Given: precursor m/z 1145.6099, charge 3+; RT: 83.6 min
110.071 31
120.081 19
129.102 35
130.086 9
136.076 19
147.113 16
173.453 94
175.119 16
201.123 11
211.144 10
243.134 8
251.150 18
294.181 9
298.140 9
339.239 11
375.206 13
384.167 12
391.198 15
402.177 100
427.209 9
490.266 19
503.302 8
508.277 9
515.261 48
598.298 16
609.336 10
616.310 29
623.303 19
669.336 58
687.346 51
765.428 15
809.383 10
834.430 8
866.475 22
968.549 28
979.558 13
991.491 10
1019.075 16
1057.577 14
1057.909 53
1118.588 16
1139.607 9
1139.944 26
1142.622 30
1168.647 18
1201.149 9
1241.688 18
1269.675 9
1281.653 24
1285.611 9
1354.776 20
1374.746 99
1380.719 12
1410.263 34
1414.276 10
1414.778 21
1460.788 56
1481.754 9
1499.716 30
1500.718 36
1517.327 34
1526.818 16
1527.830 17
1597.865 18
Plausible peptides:
  TYHLTAPLSDADITPLKAGDIVYLTGVVYTAR: confident, 99%
PTMs: none
Calculated mass: 3433.8133 Da
Mass error: -1.6 ppm
Cleavages seen: 20 of 31
Taxon: Sulfurospirillum multivorans
Measured neutral mass: 3433.808 Da
Annotated peaks:
- b3, 402.18
- y26²⁺, 1374.75
- b6-H2O, 669.34
- y28²⁺, 1460.79
- b6, 687.35
- b4, 515.26
- y27²⁺, 1410.26
- y29²⁺, 1517.33
- immonium H, 110.07
- y10, 1142.62
- b5, 616.31
- y18²⁺, 968.55
- parent-NH3³⁺, 1139.94
- y8, 866.48
- y12, 1354.78
- immonium Y, 136.08
- y11, 1241.69
- internal-HL, 251.15
- y22²⁺, 1168.65
- y15, 1597.87
- y14 isotope, 1527.83
- y14, 1526.82
- b5-H2O, 598.30
- y1, 175.12
- y19²⁺, 1019.08
- y7, 765.43
- y30³⁺, 1057.58
- y9, 979.56
- b3-H2O, 384.17
- internal-LS, 201.12
- internal-PLK, 339.24
- internal-PL, 211.14
- y5, 609.34
- y24²⁺, 1269.68
- b12, 1285.61
- parent-H2O³⁺, 1139.61

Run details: The study's record names Sulfurospirillum multivorans and Sulfurospirillum cavolei NBRC 109482. Cells lysed by bead mill; crude extract run briefly into SDS gel, band excised, reduced, alkylated, trypsin digested, ZipTip desalted; nano-LC C18 90 min gradient, Orbitrap Fusion DDA with HCD. Recorded for this sample: material: cells; extract: crude extract, short SDS gel cleanup. Digestion of the proteins employed trypsin. The peptide ions were fragmented by HCD; the mass spectrometer was Orbitrap Fusion.